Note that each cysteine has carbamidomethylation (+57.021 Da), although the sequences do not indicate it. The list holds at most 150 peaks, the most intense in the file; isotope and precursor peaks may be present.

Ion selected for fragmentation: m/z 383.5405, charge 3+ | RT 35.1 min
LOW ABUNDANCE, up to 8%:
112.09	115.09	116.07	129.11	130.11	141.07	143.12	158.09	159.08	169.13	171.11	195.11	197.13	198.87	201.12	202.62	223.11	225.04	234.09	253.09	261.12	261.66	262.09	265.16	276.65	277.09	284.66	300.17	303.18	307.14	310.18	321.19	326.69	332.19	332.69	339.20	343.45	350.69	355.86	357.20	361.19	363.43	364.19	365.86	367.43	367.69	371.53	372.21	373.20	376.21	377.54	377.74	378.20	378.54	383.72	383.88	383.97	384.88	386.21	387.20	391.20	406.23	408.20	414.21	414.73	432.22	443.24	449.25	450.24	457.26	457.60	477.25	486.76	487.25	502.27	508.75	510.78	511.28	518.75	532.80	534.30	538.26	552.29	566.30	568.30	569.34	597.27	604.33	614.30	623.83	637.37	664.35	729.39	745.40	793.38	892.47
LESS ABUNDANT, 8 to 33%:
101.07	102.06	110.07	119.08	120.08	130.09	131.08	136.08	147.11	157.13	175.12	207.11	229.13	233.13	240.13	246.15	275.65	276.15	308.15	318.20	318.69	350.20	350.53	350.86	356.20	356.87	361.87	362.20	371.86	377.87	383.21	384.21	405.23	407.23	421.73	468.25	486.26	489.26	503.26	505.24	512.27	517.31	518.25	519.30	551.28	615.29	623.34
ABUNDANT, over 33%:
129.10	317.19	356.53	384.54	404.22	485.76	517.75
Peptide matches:
1) QKVEM(ox)LSAAR - confident, 99%
Modifications: oxidation on M5; Elemental formula: C47H85N15O16S; Theoretical neutral mass: 1147.6019 Da; Mass error: -2.0 ppm; Explained intensity: 29%; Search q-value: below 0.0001; Order taken from the database: none
Peak annotations: 101.07 is a1, 102.06 is E immonium, 112.09 is R-NH3 immonium, 120.08 is b2-H2O++, 129.11 is R immonium, 158.09 is y1-NH3, 175.12 is y1, 202.62 is y4++, 229.13 is y2-NH3, 240.13 is b2-NH3, 246.15 is y2, 300.17 is y3-NH3, 308.15 is b5-NH3++, 317.19 is y3, 318.20 is y3 isotope, 339.20 is b3-NH3, 364.19 is b6-H2O++, 373.20 is b6++, 377.54 is parent-H2O+++, 377.87 is parent-H2O+++ isotope, 386.21 is y4-H2O, 387.20 is y4-NH3, 404.22 is y4, 405.23 is y4 isotope, 408.20 is b7-NH3++, 468.25 is b4-NH3, 502.27 is y9-NH3++, 510.78 is y9++, 511.28 is y9++ isotope, 517.31 is y5, 614.30 is b5-H2O, 615.29 is b5-NH3, 664.35 is y6, 729.39 is y7-CH4SO, 745.40 is b6, 793.38 is y7, 892.47 is y8

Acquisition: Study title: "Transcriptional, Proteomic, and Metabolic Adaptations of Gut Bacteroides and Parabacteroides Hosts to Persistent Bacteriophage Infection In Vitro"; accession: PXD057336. The digesting enzyme was trypsin. The fragmentation method was HCD, and the measurements were made on Orbitrap Exploris 480.